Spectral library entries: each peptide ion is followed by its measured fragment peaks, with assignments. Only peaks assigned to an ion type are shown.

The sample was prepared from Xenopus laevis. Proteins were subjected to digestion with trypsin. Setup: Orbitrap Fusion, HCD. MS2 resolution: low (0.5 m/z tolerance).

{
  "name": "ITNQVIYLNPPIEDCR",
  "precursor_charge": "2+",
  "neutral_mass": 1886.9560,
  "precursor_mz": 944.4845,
  "data": [[136.14,29,"immonium Y"],[261.13,20,"y2-NH3"],[278.15,18,"y2"],[301.05,34,"a3"],[457.25,23,"b4"],[458.30,9,"b4 iso1"],[522.23,9,"y4"],[528.24,10,"a5"],[539.18,13,"b5-NH3"],[556.24,24,"b5"],[732.36,10,"y6"],[829.36,100,"y7"],[830.37,33,"y7 iso1"],[832.42,10,"b7"],[1056.48,35,"y9"],[1057.42,19,"y9 iso1"],[1219.50,74,"y10"],[1220.53,46,"y10 iso1"],[1332.61,62,"y11"],[1333.65,39,"y11 iso1"],[1431.73,13,"y12"]]
}
Estimated confidence: high

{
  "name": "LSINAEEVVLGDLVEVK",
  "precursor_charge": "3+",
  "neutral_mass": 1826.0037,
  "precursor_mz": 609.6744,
  "data": [[129.08,11,"y1-H2O"],[130.07,11,"y1-NH3"],[147.14,12,"y1"],[173.10,11,"a2"],[201.17,23,"b2"],[229.14,13,"y2-NH3"],[246.20,20,"y2"],[286.10,23,"a3"],[357.13,26,"y3-H2O"],[375.27,19,"y3"],[436.61,9,"y8++"],[474.28,16,"y4"],[570.33,9,"y5-NH3"],[587.25,22,"y5"],[702.27,18,"y6"],[757.24,19,"b7"],[759.35,100,"y7"],[760.38,50,"y7 iso1"],[838.37,18,"b8-H2O"],[856.51,17,"b8"],[872.47,58,"y8"],[873.55,33,"y8 iso1"],[955.57,6,"b9"],[971.52,18,"y9"],[972.54,8,"y9 iso1"],[1051.48,3,"b10-NH3"],[1240.72,3,"b12"]]
}
Estimated confidence: high